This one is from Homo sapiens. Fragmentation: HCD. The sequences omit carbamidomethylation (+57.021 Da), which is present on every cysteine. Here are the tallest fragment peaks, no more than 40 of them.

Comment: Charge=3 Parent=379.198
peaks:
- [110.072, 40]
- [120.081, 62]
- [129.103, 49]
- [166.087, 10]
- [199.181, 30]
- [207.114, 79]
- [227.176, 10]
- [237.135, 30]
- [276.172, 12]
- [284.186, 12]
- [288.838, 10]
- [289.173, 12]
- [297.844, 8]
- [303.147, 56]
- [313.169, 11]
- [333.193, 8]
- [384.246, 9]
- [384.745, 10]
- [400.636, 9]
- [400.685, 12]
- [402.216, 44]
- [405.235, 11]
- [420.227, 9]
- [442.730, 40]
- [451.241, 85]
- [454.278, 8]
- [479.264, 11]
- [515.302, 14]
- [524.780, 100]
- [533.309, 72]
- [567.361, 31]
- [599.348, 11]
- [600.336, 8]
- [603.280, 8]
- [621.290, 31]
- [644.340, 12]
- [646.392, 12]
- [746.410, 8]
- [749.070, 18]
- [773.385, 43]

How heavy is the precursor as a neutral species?
Taking the proton mass 1.00728 off the m/z and then multiplying by 3 gives 1134.572 Da.

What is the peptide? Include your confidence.
SFKEEIVHF [confident, 99%]

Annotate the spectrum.
* 166.087 = y1
* 303.147 = y2
* 402.216 = y3
* 515.302 = y4
* 644.340 = y5
* 773.385 = y6
* 451.241 = y7^2
* 524.780 = y8^2
* 621.290 = b5
* 442.730 = y7-NH3^2
* 603.280 = b5-H2O
* 207.114 = a2
* 237.135 = internal-VH
* 276.172 = internal-FK
* 479.264 = internal-EIVH
* 110.072 = imm. H
* 120.081 = imm. F